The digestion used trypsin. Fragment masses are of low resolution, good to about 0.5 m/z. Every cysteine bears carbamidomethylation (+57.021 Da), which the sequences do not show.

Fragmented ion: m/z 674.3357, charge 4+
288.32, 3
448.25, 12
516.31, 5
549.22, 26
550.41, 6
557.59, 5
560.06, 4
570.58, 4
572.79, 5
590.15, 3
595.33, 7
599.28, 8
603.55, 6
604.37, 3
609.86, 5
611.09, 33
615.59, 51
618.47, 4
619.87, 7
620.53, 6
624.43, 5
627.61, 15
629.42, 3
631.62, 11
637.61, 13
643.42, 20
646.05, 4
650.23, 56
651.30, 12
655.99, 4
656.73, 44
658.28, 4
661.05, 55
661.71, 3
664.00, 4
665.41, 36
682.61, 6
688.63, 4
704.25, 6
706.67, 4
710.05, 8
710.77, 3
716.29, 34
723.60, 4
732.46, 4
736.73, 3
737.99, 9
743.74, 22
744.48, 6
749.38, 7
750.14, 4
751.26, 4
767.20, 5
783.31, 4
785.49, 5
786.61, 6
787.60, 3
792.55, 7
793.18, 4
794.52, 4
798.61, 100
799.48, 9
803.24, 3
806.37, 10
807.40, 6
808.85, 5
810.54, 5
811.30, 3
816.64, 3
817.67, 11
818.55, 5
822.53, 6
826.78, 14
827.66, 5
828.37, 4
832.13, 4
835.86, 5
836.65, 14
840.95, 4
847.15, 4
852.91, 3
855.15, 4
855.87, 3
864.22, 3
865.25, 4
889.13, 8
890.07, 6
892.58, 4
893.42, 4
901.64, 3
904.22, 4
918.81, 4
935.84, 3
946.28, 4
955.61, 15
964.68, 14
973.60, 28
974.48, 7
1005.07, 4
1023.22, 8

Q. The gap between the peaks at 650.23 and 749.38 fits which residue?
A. Here the gap is 99.15, a match for valine (V) with its residue mass of 99.07.

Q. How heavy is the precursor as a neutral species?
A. 2693.314 Da; that is (m/z − 1.00728) times 4.

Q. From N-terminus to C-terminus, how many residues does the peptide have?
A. 25 residues in total.

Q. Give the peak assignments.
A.
m/z 448.25: y3 +CLR
m/z 549.22: y4 +T
m/z 650.23: y5 +T
m/z 749.38: y6 +V
m/z 806.37: y7 +G
m/z 893.42: y8 +S
m/z 798.61: y22³⁺
m/z 656.73: b12²⁺
m/z 973.60: b19²⁺
m/z 964.68: b19-H2O²⁺
m/z 550.41: y4+i
m/z 651.30: y5+i
m/z 807.40: y7+i

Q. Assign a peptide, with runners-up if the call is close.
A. LSTPTYGDLNHLVSATMSGVTTCLR
Estimated probability: 99%